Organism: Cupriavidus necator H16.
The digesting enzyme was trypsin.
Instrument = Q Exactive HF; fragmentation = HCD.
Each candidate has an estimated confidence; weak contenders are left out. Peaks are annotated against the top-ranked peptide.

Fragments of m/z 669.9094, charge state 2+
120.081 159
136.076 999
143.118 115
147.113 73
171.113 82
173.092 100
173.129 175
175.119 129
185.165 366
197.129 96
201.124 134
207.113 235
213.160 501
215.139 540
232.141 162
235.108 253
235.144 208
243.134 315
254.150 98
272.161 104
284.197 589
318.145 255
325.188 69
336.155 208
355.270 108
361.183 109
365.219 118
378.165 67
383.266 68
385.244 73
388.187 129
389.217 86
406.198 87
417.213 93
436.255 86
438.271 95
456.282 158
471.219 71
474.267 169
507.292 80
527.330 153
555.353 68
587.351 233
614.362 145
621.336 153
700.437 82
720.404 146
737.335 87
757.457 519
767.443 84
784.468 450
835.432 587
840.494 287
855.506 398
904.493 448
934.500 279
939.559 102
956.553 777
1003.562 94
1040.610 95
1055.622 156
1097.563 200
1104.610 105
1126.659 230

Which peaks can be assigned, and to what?
* 175.119 = y1 +R
* 527.330 = y5
* 614.362 = y6 +S
* 784.468 = y8 +LG
* 855.506 = y9 +A
* 956.553 = y10 +T
* 1055.622 = y11 +V
* 1126.659 = y12 +A
* 213.160 = b2 +LV
* 284.197 = b3 +A
* 383.266 = b4 +V
* 555.353 = b6 +TA
* 767.443 = y8-NH3
* 185.165 = a2
* 355.270 = a4
* 254.150 = int. AVT-H2O
* 272.161 = int. AVT
* 385.244 = int. VTAL

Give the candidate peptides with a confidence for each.
LVAVTALGSPLAAR
Conf.: 99%
Probable second peptide in the scan: YATVM[+15.9949]GLLLEGR/2 at m/z 669.86, with y2 232.141, b2 235.108, b3 336.155, y3 361.183, y4 474.267, y5 587.351, y6 700.437, y7 757.457, y8 904.493, y9 1003.562, y10 1104.610